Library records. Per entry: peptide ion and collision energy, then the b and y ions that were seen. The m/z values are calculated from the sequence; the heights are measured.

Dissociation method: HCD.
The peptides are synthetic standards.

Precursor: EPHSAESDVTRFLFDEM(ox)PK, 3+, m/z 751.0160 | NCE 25
147.113,153 (y_1)
227.103,119 (b_2)
244.166,335 (y_2)
364.162,88 (b_3)
520.244,290 (y_4)
699.858,408 (y_11(2+))
735.355,96 (b_13(2+))
800.887,209 (y_13(2+))
865.409,344 (y_14(2+))
900.927,491 (y_15(2+))
944.443,999 (y_16(2+))
1004.441,177 (b_17(2+))
1012.973,299 (y_17(2+))

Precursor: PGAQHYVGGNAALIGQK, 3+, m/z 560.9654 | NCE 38
147.113,368 (y_1)
155.081,440 (b_2)
226.119,209 (b_3)
246.122,264 (b_5(2+))
275.171,64 (y_2)
315.203,41 (y_6(2+))
327.653,274 (b_6(2+))
332.193,463 (y_3)
354.177,184 (b_4)
377.188,117 (b_7(2+))
405.698,86 (b_8(2+))
434.209,66 (b_9(2+))
445.277,356 (y_4)
491.230,999 (b_10(2+))
491.236,999 (b_5)
526.749,189 (b_11(2+))
558.361,208 (y_5)
629.398,172 (y_6)
654.299,211 (b_6)
700.435,60 (y_7)
753.368,89 (b_7)
867.411,86 (b_9)
928.521,205 (y_10)
981.454,100 (b_10)
1027.589,62 (y_11)
1123.528,77 (b_12)

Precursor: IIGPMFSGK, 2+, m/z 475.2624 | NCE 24
147.113,4 (y_1)
204.134,3 (y_2)
227.175,220 (b_2)
284.197,30 (b_3)
291.166,13 (y_3)
333.668,25 (y_6(2+))
362.178,39 (y_7(2+))
418.720,34 (y_8(2+))
438.235,15 (y_4)
569.275,10 (y_5)
666.328,63 (y_6)
723.349,999 (y_7)
836.433,114 (y_8)